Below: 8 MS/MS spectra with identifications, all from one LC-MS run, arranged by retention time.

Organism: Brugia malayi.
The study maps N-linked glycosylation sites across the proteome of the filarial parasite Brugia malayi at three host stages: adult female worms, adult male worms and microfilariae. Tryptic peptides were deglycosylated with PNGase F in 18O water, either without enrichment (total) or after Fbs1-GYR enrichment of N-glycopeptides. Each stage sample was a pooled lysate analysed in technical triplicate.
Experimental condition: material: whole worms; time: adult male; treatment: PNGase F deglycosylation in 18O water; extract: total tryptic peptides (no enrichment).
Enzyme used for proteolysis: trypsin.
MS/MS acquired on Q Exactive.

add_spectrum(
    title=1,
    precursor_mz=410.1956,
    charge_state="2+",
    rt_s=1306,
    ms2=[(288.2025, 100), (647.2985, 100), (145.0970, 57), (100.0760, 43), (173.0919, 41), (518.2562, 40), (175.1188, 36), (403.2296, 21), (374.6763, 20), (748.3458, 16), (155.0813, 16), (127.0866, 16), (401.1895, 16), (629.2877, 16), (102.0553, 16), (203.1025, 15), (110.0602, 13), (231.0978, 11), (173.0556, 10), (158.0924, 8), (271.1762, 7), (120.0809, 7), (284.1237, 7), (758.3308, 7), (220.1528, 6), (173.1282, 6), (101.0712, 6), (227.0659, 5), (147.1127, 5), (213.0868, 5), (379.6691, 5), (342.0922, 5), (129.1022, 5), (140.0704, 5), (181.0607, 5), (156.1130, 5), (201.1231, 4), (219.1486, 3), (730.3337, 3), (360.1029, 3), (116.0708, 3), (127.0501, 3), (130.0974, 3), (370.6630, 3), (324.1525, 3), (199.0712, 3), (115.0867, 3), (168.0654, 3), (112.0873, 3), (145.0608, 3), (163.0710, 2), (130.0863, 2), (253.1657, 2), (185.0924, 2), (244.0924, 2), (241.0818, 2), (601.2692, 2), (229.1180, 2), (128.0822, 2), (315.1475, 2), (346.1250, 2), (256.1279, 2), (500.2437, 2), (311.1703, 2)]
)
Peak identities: y1 175.12, y2 288.20, y3 403.23, y4 518.26, y5 647.30, y5^2 324.15, y6 748.35, y6^2 374.68, b2 173.09, y1-NH3 158.09, y2-NH3 271.18, y4-H2O 500.24, y5-H2O 629.29, y5-H2O^2 315.15, y6-H2O 730.33, b2-H2O 155.08, b3-H2O 284.12, a2 145.10, p-H2O^2 401.19, internal DL-CO 201.12, internal TE-CO 203.10, internal TE-H2O 213.09, internal DL 229.12, internal TE 231.10, internal EDD-H2O 342.09, internal TED 346.13, internal EDD 360.10, Imm-E 102.06, Imm-R-NH3 112.09
Candidates, best first:
- ATEDDLR, probability 0.99
Mods: none | Precursor error: -0.4 ppm | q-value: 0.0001 | Order not shown by the fragments: none

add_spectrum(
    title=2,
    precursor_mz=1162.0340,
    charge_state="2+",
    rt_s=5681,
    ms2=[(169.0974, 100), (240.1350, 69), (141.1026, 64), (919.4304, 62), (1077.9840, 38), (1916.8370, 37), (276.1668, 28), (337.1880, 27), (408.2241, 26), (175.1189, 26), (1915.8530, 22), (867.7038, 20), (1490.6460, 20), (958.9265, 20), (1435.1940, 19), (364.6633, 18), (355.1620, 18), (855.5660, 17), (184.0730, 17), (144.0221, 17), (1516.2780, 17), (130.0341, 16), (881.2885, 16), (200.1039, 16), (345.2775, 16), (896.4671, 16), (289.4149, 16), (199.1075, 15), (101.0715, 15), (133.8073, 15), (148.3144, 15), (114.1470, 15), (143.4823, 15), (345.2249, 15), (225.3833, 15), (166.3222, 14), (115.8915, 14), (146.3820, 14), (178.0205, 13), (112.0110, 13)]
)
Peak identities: y1 175.12, y2 276.17, y8 919.43, y13 1490.65, y17 1915.85, y20^2 1077.98, b2 169.10, b4 337.19, b5 408.22, a2 141.10, internal QA 200.10, internal APA 240.14, internal PEQ 355.16, Imm-Q 101.07
Candidates, best first:
- PAPAAPEQAQDEAQPNATMETR, probability 0.90
Mods: none | Precursor error: -0.5 ppm | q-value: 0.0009 | From protein: BMA-UNC-87, isoform b (Bma-unc-87, A0A5S6PJF5) | Species: Brugia malayi | Order not shown by the fragments: P1-A2, P3-A4, P6-A9, Q10-Q14, P15-E20

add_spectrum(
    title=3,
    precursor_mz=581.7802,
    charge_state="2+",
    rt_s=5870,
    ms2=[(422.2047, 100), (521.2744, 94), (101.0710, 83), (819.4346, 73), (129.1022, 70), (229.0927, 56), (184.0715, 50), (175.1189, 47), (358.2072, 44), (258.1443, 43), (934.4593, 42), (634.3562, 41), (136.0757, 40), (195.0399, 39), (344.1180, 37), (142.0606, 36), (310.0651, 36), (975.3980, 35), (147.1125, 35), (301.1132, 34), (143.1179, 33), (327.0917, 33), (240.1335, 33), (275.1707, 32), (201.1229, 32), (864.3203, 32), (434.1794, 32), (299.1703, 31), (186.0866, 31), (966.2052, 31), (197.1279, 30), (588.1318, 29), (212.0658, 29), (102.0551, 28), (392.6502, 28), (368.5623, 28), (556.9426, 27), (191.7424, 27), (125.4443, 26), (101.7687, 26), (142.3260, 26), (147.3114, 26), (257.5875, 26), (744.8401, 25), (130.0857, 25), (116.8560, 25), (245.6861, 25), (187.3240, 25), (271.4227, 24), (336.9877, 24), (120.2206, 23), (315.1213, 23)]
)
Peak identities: y1 147.11, y2 275.17, y3 422.20, y4 521.27, y5 634.36, y7 819.43, y8 934.46, b2 229.09, b3 344.12, y1-H2O 129.10, y1-NH3 130.09, y2-NH3 258.14, y3-CH4SO 358.21, b2-NH3 212.07, b3-NH3 327.09, internal GQI 299.17, internal DGQ 301.11, Imm-Q 101.07
Candidates, best first:
- NNDGQIVM(ox)QK, probability 0.99
Mods: oxidation on M8 | Precursor error: +0.9 ppm | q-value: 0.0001 | Order not shown by the fragments: G4-Q5

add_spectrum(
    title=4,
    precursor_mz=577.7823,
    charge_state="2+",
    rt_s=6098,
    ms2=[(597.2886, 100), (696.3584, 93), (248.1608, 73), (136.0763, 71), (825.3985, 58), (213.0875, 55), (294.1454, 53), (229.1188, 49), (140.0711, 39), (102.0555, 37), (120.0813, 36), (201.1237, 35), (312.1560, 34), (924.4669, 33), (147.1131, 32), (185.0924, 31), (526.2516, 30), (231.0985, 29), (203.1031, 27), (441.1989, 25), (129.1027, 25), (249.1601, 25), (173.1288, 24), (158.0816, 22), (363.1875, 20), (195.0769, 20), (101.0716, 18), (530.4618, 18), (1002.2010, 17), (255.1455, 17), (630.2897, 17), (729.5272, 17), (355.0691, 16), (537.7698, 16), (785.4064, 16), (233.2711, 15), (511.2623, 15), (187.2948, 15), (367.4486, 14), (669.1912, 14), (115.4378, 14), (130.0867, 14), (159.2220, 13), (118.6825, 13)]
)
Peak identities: y1 147.11, y2 248.16, y3 363.19, y4 526.25, y5 597.29, y6 696.36, y7 825.40, y8 924.47, b2 231.10, y1-H2O 129.10, y1-NH3 130.09, b2-H2O 213.09, b3-H2O 312.16, b4-H2O 441.20, a1 102.06, a2 203.10, internal TV-CO 173.13, internal TV 201.12, internal VE 229.12, Imm-Y 136.08
Candidates, best first:
- ETVEVAYDTK, probability 0.99
Mods: none | Precursor error: -0.2 ppm | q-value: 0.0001 | From protein: BMA-LGC-34, isoform a (Bma-lgc-34, A0A1P6C6I1) | Species: Brugia malayi | Order not shown by the fragments: E1-T2

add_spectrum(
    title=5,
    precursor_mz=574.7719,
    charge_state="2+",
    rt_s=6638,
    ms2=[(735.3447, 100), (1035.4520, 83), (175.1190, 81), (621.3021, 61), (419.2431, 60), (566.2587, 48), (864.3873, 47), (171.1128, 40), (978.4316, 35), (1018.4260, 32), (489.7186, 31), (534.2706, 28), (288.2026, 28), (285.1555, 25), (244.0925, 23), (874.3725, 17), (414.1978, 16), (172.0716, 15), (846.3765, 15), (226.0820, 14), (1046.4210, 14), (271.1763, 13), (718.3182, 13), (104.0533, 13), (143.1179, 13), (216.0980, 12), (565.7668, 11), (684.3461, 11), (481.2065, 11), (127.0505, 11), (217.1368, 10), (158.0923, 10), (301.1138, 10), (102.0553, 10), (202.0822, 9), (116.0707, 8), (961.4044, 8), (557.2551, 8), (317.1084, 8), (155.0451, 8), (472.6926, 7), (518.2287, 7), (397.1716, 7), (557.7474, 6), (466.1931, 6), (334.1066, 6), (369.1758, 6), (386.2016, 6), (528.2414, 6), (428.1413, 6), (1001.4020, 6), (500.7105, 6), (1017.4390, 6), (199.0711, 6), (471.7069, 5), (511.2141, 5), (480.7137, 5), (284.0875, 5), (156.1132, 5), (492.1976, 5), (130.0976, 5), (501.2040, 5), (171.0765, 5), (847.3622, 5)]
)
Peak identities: y1 175.12, y2 288.20, y3 419.24, y4 534.27, y5 621.30, y6 735.34, y7 864.39, y8 978.43, y8^2 489.72, y9 1035.45, y9^2 518.23, b2 171.11, b3 285.16, b4 414.20, b5 528.24, y1-NH3 158.09, y2-NH3 271.18, y6-NH3 718.32, y7-H2O 846.38, y7-NH3 847.36, y8-NH3 961.40, y8-H2O^2 480.71, y8-NH3^2 481.21, y9-H2O 1017.44, y9-NH3 1018.43, b4-NH3 397.17, b5-NH3 511.21, a2 143.12, a4 386.20, p-H2O^2 565.77, p-NH3^2 566.26, internal GN 172.07, internal NS 202.08, internal NE-CO 216.10, internal NE-H2O 226.08, internal NE 244.09, internal GNE 301.11, internal NSD 317.11, internal SDM 334.11, Imm-E 102.06, Imm-M 104.05
Candidates, best first:
- LGNENSDMIR, probability 0.99
Mods: none | Precursor error: +0.1 ppm | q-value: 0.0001 | Order not shown by the fragments: none

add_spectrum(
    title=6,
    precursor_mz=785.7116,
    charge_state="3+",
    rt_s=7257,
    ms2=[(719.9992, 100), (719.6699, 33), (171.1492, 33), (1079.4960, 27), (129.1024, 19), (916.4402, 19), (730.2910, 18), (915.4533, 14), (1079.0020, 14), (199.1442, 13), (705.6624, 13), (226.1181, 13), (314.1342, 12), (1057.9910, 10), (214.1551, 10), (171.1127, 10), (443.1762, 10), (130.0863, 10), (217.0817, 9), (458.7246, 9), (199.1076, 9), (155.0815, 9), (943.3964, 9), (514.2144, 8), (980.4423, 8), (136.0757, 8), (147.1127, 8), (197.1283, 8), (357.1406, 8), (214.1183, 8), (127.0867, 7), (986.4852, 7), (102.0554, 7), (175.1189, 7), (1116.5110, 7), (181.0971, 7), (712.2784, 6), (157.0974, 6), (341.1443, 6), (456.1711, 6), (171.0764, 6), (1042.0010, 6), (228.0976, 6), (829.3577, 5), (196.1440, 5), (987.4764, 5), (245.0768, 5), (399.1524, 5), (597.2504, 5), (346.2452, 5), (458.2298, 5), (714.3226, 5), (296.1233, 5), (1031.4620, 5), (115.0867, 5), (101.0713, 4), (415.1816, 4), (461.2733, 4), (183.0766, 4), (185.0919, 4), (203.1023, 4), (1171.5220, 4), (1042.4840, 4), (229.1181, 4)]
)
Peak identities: y1 147.11, y3 346.25, y4 461.27, y8 915.45, y8^2 458.23, y9 986.49, y20^2 1079.00, y20^3 719.67, b2 199.14, y1-H2O 129.10, y1-NH3 130.09, a2 171.15, Imm-Q 101.07, Imm-E 102.06, y20^2 M+1 1079.50
Candidates, best first:
- VVPTDEATDVNVEAPQNDDKAK, probability 0.90
Mods: none | Precursor error: -4.6 ppm | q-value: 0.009 | From protein: Bm5950, isoform a (Bm5950, A0A0J9XPZ5) | Species: Brugia malayi | Order not shown by the fragments: P3-E13, P15-D18, K20-A21

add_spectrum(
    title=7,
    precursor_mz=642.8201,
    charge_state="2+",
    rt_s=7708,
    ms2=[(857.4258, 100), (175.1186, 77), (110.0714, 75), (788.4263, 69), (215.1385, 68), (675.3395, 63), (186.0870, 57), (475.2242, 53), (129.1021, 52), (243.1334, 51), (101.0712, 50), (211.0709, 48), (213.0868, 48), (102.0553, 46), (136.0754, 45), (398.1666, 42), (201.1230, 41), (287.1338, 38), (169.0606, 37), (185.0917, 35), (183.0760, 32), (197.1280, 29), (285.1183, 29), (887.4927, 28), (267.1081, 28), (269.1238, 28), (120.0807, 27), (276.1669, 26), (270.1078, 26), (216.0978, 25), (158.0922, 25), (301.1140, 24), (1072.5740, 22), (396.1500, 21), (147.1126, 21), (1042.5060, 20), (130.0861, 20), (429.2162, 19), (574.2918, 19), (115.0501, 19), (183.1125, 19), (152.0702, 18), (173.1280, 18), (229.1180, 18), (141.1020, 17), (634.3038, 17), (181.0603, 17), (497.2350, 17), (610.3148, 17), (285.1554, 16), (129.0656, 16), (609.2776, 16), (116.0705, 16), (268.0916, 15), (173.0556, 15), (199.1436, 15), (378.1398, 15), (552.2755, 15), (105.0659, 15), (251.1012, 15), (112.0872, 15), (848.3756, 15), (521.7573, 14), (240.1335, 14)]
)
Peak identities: y1 175.12, y2 276.17, y4 552.28, y7 857.43, y7^2 429.22, y9 1042.51, y9^2 521.76, b2 243.13, y1-NH3 158.09, a2 215.14, p-NH3^2 634.30, Imm-Q 101.07, Imm-E 102.06, Imm-H 110.07, Imm-R-NH3 112.09, Imm-F 120.08
Candidates, best first:
- IEGQPAHFETR, probability 0.99
Mods: none | Precursor error: -0.2 ppm | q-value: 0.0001 | From protein: Prion-like-, putative (Bma-ketn-1, A0A4E9FQM8) | Species: Brugia malayi | Order not shown by the fragments: I1-E2, G3-Q4, P5-H7, F8-E9

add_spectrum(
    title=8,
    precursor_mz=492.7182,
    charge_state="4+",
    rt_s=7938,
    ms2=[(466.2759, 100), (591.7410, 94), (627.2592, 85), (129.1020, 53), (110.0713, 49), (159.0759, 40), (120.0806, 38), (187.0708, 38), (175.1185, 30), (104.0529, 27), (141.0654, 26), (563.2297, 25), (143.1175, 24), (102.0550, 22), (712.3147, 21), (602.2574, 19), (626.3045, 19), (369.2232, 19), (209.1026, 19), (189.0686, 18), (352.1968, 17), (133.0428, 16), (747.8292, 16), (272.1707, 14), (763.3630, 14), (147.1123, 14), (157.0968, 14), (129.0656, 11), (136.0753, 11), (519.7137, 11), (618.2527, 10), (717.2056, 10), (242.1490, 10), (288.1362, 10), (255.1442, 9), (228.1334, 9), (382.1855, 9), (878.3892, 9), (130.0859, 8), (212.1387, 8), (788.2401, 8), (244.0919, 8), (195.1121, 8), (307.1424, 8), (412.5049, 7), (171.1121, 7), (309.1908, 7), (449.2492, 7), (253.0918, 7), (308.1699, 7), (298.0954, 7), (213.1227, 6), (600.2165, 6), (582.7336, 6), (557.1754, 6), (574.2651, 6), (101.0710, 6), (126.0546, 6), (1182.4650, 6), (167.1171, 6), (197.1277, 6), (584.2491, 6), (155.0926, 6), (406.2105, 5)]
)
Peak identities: y1 175.12, y2 272.17, y3 369.22, y4 466.28, y5 626.30, y6 763.36, y6^2 382.19, y7 878.39, y8^2 519.71, y9^2 563.23, y10 1182.47, y10^2 591.74, y11^2 627.26, y13^2 712.31, y14^2 747.83, b2 187.07, b7 602.26, y2-NH3 255.14, y3-NH3 352.20, y4-NH3 449.25, y10-H2O^2 582.73, y11-H2O^2 618.25, b7-H2O 584.25, a2 159.08, a7 574.27, internal AG-CO 101.07, internal AG 129.07, internal GV-CO 129.10, internal VA-CO 143.12, internal GV 157.10, internal PP-CO 167.12, internal VA 171.11, internal MG 189.07, internal PP 195.11, internal GVA 228.13, internal AGI 242.15, internal DH 253.09, internal MGV 288.14, internal HC(cam) 298.10, Imm-E 102.06, Imm-M 104.05, Imm-H 110.07, Imm-C(cam) 133.04
Candidates, best first:
- GEMGVAGIAGSC(cam)DHC(cam)PPPR, probability 0.99
Mods: carbamidomethylation on C12 and carbamidomethylation on C15 | Precursor error: -0.6 ppm | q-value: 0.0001 | From protein: Bm4507, isoform b (Bm4507, A0A0J9XPR8) | Species: Brugia malayi | Order not shown by the fragments: G1-E2, M3-V5